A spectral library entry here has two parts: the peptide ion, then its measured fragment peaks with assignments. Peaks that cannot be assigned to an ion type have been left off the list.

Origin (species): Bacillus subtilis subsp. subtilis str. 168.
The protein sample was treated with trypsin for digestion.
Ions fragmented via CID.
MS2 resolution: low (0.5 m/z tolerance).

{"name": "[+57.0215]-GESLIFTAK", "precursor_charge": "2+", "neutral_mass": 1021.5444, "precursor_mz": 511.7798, "masses": [216.1, 226.1, 244.1, 313.2, 319.2, 331.2, 426.2, 444.3, 466.3, 467.4, 502.8, 557.3, 579.4, 692.5, 704.4, 761.6, 779.5], "heights": [78, 26, 188, 29, 59, 35, 103, 57, 195, 14, 999, 76, 207, 137, 40, 42, 742], "annotation": ["a2", "b2-H2O", "b2", "b3-H2O", "y3", "b3", "b4-H2O", "b4", "y4", "y4 iso1", "p-H2O^2", "b5", "y5", "y6", "b6", "y7-H2O", "y7"]}
Estimated confidence: fairly confident